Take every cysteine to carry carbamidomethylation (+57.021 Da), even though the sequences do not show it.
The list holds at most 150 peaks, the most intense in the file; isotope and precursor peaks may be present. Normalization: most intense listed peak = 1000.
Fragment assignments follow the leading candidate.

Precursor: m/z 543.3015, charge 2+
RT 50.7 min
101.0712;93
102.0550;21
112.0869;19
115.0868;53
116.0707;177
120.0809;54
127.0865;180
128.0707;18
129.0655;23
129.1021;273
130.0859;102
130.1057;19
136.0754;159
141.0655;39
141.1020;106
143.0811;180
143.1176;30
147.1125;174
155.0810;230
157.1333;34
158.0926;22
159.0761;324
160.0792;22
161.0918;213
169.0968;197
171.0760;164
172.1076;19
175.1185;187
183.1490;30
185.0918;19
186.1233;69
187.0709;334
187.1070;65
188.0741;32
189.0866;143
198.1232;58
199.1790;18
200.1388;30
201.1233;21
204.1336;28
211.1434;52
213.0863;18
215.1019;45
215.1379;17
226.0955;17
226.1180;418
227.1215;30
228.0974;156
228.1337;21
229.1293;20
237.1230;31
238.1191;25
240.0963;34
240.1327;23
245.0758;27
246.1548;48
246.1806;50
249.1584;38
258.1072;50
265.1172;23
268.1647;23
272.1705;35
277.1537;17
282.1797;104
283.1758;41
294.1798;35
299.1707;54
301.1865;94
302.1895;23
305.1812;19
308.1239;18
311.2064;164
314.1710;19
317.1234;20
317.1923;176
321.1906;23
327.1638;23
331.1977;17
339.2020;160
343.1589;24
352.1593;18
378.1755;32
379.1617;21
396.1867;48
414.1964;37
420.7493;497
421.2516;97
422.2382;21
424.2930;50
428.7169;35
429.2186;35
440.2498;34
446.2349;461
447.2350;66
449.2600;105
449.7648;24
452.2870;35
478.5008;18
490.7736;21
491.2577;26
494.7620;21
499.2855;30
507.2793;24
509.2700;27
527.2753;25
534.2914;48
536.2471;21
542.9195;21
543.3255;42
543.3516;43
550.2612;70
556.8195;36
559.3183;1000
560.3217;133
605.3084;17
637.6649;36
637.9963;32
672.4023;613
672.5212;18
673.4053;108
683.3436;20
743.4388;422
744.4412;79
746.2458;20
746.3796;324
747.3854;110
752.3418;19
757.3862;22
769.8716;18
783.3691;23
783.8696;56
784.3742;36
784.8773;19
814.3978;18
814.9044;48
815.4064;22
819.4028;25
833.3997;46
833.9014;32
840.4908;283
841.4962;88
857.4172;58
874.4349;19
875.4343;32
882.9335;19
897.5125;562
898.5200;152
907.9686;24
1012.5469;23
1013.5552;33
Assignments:
102.06: immonium E
112.09: immonium R-NH3
115.09: int AA-CO
127.09: int GP-CO
141.07: int TG-H2O
141.10: int PA-CO
143.08: int AA
155.08: int GP
158.09: y1-NH3+
159.08: int TG
160.08: int TG isotope
161.09: a2+
169.10: int PA
171.08: b2-H2O+
175.12: y1+
189.09: b2+
226.12: int GPA
227.12: int GPA isotope
228.10: b3-H2O+
229.13: y2-NH3+
246.15: y2+
282.18: int PAL
314.17: int IEA
317.19: y3+
327.16: int TGPA
339.20: int GPAL
343.16: b4+
396.19: b5-H2O+
414.20: b5+
420.75: y8++
421.25: y8++ isotope
440.25: y9-H2O++
446.23: y4+
447.24: y4+ isotope
449.26: y9++
449.76: y9++ isotope
490.77: y10-H2O++
499.29: a6+
509.27: b6-H2O+
527.28: b6+
534.29: precursor-H2O++
559.32: y5+
560.32: y5+ isotope
672.40: y6+
673.41: y6+ isotope
743.44: y7+
744.44: y7+ isotope
840.49: y8+
841.50: y8+ isotope
897.51: y9+
898.52: y9+ isotope
Peptide call: STGPALIEAAR (very strong, 99%)
Chemical formula: C46H80N14O16 | Calculated monoisotopic mass: 1084.5877 Da | Explained intensity: 64% | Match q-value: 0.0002 | Observed mass: 1084.588 Da | Order not shown by the fragments: S1-T2

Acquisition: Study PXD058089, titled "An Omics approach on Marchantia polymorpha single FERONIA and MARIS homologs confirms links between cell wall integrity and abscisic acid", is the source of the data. Sample: Marchantia polymorpha. Sample conditions: run type: fraction series; material: thallus with rhizoids; pooled conditions: Tak-1, Tak-2, Mpfer-1, Mpmri-1; extract: strong cation exchange fractionation; fraction: SCX fraction 6. The peptides come from proteins digested with trypsin. Note that the data were acquired on Q Exactive Plus with HCD fragmentation.